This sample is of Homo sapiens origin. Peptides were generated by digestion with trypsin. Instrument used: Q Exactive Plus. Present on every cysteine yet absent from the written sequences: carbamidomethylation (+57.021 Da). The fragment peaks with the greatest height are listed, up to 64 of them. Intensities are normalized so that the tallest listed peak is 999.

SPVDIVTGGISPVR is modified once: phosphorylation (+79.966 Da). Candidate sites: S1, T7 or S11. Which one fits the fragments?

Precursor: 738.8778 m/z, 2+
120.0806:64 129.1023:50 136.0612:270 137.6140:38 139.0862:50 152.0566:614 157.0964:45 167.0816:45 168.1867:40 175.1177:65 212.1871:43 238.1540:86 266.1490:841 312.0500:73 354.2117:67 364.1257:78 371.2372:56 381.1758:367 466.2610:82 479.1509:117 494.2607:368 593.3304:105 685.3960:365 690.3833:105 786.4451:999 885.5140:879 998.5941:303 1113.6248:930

Localized to S1: S[Phospho]PVDIVTGGISPVR. Compatible with y8 at 786.4451, y9 at 885.5140 and y11 at 1113.6248: S1. Not compatible: T7. Looking at y8 at 786.4451, y9 at 885.5140 and y11 at 1113.6248, the match is with S1, not with S11.

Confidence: very high
Assignments: y1 (175.1177), y3 (371.2372), y7 (685.3960), y8 (786.4451), y9 (885.5140), y10 (998.5941), y11 (1113.6248), b3 (364.1257), b4 (479.1509), y3-NH3 (354.2117), b2-H3PO4 (167.0816), b3-H3PO4 (266.1490), b4-H3PO4 (381.1758), b5-H3PO4 (494.2607), b6-H3PO4 (593.3304)